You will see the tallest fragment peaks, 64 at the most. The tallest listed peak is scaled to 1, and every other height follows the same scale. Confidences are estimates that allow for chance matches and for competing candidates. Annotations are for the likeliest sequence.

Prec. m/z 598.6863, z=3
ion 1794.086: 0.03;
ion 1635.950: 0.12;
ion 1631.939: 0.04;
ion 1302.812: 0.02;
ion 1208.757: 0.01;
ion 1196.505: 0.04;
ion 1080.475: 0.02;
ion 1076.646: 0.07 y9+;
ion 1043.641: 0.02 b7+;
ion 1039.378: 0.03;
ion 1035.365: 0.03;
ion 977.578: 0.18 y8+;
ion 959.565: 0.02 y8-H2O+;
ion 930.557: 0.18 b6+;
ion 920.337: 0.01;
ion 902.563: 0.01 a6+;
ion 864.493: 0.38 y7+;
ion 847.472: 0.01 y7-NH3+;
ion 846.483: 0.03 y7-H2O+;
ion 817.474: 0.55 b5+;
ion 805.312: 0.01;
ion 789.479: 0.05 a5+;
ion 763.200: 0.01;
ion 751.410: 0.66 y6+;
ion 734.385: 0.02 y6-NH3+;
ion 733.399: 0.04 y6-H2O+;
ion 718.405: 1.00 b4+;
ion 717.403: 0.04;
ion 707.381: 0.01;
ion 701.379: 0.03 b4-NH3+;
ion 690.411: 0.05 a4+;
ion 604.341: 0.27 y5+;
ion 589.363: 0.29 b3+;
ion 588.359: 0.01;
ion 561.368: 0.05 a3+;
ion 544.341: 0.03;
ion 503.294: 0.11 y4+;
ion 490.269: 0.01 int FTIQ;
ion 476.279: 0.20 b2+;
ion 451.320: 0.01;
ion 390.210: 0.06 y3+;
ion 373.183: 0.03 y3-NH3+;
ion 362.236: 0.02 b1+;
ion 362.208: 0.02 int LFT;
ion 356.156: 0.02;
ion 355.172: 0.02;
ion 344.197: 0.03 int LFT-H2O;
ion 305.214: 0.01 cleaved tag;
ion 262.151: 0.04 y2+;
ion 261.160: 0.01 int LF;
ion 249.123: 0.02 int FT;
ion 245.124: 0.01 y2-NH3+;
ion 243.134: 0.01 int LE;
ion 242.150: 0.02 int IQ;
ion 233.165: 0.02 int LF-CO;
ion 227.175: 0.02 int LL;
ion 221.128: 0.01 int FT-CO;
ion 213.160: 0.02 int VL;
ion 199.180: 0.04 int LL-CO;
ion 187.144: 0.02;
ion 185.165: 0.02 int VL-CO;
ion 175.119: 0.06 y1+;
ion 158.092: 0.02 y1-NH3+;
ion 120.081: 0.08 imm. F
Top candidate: (+304.21)-GNLEVLLFTIQSR
ID confidence: 0.99
Modifications: a TMTpro tag on the N-terminus
Error: -0.1 ppm
Intensity explained: 90%
Cleavages seen: 12 of 12
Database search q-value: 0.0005
Neutral mass: 1793.037 Da

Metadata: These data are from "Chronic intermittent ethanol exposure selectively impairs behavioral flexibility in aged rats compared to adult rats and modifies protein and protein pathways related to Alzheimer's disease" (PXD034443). Organism(s): Rattus norvegicus. Enzyme: trypsin. MS used: Q Exactive HF.